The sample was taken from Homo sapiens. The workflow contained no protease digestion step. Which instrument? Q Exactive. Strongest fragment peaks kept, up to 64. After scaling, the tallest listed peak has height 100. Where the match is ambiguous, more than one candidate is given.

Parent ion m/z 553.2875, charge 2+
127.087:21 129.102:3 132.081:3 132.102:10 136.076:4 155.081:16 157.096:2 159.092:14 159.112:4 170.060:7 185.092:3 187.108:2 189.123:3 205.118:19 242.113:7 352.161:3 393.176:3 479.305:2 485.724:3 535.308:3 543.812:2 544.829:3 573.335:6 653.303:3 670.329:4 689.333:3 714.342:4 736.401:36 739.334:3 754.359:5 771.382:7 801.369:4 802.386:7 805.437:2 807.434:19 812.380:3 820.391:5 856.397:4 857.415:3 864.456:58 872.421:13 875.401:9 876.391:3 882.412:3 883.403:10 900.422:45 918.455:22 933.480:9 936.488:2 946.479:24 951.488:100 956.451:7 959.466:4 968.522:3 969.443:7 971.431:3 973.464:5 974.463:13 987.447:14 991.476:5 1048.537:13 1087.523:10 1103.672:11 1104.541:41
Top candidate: GPSGAYREGVL
Confidence: 99%
Cleavages seen: 9 of 10; Measured neutral mass: 1104.560 Da
Fragment annotation:
132.102,y1 +L
573.335,y5
736.401,y6 +Y
807.434,y7 +A
864.456,y8 +G
951.488,y9 +S
1048.537,y10 +P
155.081,b2 +GP
242.113,b3 +S
689.333,b7
875.401,b9 +EG
974.463,b10 +V
933.480,y9-H2O
352.161,b5-H2O
956.451,b10-H2O
127.087,a2
946.479,a10
129.102,internal GV-CO
157.096,internal GV
185.092,internal PS
136.076,Imm-Y